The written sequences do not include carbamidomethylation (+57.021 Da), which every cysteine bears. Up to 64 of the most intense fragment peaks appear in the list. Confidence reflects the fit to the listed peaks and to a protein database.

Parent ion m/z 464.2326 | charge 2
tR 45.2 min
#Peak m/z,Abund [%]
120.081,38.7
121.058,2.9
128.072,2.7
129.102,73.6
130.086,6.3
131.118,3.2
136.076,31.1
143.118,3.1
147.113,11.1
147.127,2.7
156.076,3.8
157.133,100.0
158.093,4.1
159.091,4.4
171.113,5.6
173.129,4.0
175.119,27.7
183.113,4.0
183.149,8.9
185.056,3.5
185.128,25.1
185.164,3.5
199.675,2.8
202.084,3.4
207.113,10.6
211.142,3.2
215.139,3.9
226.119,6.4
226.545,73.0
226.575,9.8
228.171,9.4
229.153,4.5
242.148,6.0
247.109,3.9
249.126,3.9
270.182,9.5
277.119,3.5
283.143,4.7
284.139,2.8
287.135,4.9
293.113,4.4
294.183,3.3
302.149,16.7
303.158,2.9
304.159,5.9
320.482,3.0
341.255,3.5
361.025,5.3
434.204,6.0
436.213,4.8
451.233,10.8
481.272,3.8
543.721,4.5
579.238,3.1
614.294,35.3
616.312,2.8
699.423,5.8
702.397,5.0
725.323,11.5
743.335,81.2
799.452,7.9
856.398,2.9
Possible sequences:
* AIEYFER (99%)
Monoisotopic mass: 926.4498 Da; Precursor error: +0.9 ppm; Intensity explained: 51%; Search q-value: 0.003; Species: Fervidobacterium changbaicum; Precursor neutral mass: 926.451 Da
Fragment annotation: 175.119 y1 | 304.159 y2 | 451.233 y3 | 614.294 y4 | 743.335 y5 | 185.128 b2 | 158.093 y1-NH3 | 287.135 y2-NH3 | 434.204 y3-NH3 | 725.323 y5-H2O | 157.133 a2 | 277.119 int(FE) | 293.113 int(EY) | 120.081 immonium F | 136.076 immonium Y

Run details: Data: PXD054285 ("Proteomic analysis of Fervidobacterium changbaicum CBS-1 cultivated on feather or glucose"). Sample source (organism): Fervidobacterium changbaicum. Sample conditions: strain: CBS-1; genome: CP026721. Proteins were digested with trypsin. Acquisition was done on Orbitrap Exploris 480.